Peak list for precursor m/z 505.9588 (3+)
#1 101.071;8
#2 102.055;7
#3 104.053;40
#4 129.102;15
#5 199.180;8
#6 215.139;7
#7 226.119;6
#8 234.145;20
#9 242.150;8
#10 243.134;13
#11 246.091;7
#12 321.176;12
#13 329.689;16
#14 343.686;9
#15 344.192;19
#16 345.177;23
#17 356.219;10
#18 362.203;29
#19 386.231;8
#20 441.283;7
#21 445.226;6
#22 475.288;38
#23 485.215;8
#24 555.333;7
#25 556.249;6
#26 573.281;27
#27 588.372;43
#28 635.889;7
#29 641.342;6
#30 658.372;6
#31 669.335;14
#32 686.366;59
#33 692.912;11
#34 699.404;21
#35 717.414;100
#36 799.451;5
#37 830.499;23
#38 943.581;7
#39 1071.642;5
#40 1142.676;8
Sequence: MNKAQLIELIQSK
Confidence in the match: very strong, 99%
Modified residues: none
Elemental formula: C66H118N18O20S
Error: +3.6 ppm
Explained intensity: 90%
Bonds covered: 11 of 12
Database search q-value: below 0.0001
Order not fixed by the main ion series: S12-K13
Labelled peaks:
| m/z | ion |
|---|---|
| 234.145 | y2 +SK |
| 362.203 | y3 +Q |
| 475.288 | y4 +I |
| 588.372 | y5 +L |
| 717.414 | y6 +E |
| 830.499 | y7 +I |
| 943.581 | y8 +L |
| 1071.642 | y9 +Q |
| 1142.676 | y10 +A |
| 635.889 | y11^2+ +K |
| 692.912 | y12^2+ +N |
| 246.091 | b2 +MN |
| 445.226 | b4 +KA |
| 573.281 | b5 +Q |
| 686.366 | b6 +L |
| 343.686 | b6^2+ |
| 799.451 | b7 +I |
| 129.102 | y1-H2O |
| 344.192 | y3-H2O |
| 345.177 | y3-NH3 |
| 699.404 | y6-H2O |
| 556.249 | b5-NH3 |
| 669.335 | b6-NH3 |
| 658.372 | a6 |
| 215.139 | internal-IE-CO |
| 242.150 | internal-QL |
| 243.134 | internal-IE |
| 356.219 | internal-LIE |
| 441.283 | internal-KAQL |
| 101.071 | imm Q |
| 102.055 | imm E |
| 104.053 | imm M |

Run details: The sample is from Akkermansia muciniphila ATCC BAA-835. Sample conditions: strain: MucT (ATCC BAA-835); material: cells; medium: basal medium; treatment: vehicle control; time: 12 h. Digestion protease: trypsin. Acquired on Orbitrap Exploris 480 with HCD.